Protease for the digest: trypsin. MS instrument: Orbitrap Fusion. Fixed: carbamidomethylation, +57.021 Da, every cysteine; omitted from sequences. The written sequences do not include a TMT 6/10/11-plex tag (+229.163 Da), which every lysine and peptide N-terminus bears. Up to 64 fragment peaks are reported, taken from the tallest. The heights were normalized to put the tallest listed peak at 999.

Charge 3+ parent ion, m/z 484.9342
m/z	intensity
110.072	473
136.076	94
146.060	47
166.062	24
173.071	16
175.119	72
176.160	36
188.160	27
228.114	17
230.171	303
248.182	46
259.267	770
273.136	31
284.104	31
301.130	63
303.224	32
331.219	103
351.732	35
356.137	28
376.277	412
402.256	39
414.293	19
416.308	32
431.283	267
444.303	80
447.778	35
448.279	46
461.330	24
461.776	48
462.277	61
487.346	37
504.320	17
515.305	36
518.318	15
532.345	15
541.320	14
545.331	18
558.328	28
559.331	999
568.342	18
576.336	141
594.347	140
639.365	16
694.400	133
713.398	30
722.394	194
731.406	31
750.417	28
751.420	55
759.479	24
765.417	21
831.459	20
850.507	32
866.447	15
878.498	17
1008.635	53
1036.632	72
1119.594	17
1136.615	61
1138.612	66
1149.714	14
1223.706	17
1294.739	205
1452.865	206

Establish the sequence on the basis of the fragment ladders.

The neutral mass of the precursor (m/z 484.9342, 3+) is 1451.781 Da.

y ions: C-terminus first, starting mass water plus a proton (19.018):
y1 376.277: +357.259 = K(+229.16)
y? 594.347: +218.070 = tentatively A + M(+15.99), or M + S, order unknown
y? 731.406: +137.059 = H
What remains between the final y ion and the whole peptide (MH+)? 721.38 = a gap, left open

Series: b; read from: N-terminus; start: a proton (1.007):
b1 331.219: +330.212 = T with the terminal +229.16
b2 444.303: +113.084 = L/I
b3 559.331: +115.028 = D
b4 722.394: +163.063 = Y
Spacing between the final b ion and MH+ minus water: 712.38 = a gap, left open

Result: TLDYH<218.070>K, incomplete where a mass is shown. Each L may be isoleucine.

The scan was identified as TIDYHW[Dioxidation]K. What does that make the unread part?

The gap of 218.070 is W[Dioxidation], calculated 218.069.
Peptide mass: 1451.781 Da (calculated).

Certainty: very likely, 90%
Assigned peaks: 376.277 y1; 594.347 y2; 731.406 y3; 331.219 b1; 444.303 b2; 559.331 b3; 722.394 b4; 576.336 y2-H2O; 713.398 y3-H2O; 541.320 b3-H2O; 303.224 a1; 416.308 a2; 694.400 a4; 273.136 int. YH-CO; 301.130 int. YH; 356.137 int. HW[Dioxidation]; 110.072 imm(H); 136.076 imm(Y); 230.171 tag ion